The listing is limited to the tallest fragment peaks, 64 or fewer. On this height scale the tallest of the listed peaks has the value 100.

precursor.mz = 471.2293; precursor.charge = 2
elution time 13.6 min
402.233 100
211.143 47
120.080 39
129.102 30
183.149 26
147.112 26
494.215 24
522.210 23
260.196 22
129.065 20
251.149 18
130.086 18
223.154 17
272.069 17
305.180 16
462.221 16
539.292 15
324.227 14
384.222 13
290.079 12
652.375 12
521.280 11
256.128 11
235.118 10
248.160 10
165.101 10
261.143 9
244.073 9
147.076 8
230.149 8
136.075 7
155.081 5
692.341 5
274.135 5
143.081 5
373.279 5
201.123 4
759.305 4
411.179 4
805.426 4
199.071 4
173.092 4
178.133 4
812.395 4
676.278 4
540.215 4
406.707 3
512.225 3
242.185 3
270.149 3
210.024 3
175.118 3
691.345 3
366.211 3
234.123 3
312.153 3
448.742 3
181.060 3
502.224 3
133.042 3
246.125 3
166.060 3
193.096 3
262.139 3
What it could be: {"EC(+57.02)LHPGTK": "99%"}
Source protein: Complement factor I (CFI, P05156) | Peptide ends: one end was not made by the enzyme
Ions assigned: 129.102 (y1-H2O), 130.086 (y1-NH3), 133.042 (immonium C(cam)), 147.112 (y1), 155.081 (int PG), 223.154 (int LH-CO), 230.149 (y2-H2O), 235.118 (int HP), 248.160 (y2), 251.149 (int LH), 256.128 (int PGT), 261.143 (y5-H2O^2), 270.149 (y5^2), 272.069 (b2-H2O), 290.079 (b2), 305.180 (y3), 384.222 (y4-H2O), 402.233 (y4), 406.707 (y7^2), 411.179 (int C(+57.02)LH), 462.221 (precursor-H2O^2), 512.225 (a4), 521.280 (y5-H2O), 522.210 (b4-H2O), 539.292 (y5), 540.215 (b4), 652.375 (y6), 676.278 (b6-H2O)

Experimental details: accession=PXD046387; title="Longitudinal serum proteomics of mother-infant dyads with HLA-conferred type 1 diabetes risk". This one is from Homo sapiens. Experimental condition: material: serum; clinical group: HLA-conferred type 1 diabetes risk; time: time of delivery. Cleaved with trypsin. Measured on Q Exactive HF (HCD).